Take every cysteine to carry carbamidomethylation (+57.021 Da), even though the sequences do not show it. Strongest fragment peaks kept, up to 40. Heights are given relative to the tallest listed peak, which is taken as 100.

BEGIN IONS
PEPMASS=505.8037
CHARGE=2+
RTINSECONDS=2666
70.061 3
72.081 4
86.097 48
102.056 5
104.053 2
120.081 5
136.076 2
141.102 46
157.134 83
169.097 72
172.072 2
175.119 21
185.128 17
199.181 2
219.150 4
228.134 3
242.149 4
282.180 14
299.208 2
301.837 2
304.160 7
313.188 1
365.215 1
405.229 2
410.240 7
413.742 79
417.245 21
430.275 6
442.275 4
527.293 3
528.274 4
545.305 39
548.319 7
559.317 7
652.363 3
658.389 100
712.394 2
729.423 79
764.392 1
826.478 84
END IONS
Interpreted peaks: 658.389 -> y5, 826.478 -> y7, 157.134 -> a2, 729.423 -> y6, 413.742 -> y7 2+, 169.097 -> int. PA, 86.097 -> imm L/I, 141.102 -> int. PA-CO, 545.305 -> y4, 175.119 -> y1, 417.245 -> y3, 185.128 -> b2, 282.180 -> b3, 410.240 -> int. PALQ, 304.160 -> y2, 102.056 -> imm E, 528.274 -> y4-NH3, 242.149 -> int. LQ, 527.293 -> y4-H2O, 652.363 -> int. PALQIE, 712.394 -> y6-NH3, 405.229 -> y7-NH3 2+, 313.188 -> int. ALQ, 365.215 -> y6 2+
Candidate: AIPALQIER
ID confidence: 99%
Close rivals: none
Modified residues: none
Calculated monoisotopic mass: 1009.5920 Da
Error: +0.8 ppm
Backbone bonds with an ion: 7 of 8
Taxon: Sordaria macrospora
Measured neutral mass: 1009.593 Da

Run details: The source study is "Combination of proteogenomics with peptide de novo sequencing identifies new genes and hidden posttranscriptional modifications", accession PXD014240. The biological source of the sample is Sordaria macrospora. Sample details: strain: R19027 (wild type); genotype: wild type; genome: PRJNA391581; material: mycelium; time: 7 days; medium: BMM liquid medium; method: trypsin digestion, pH 8. Enzyme: trypsin.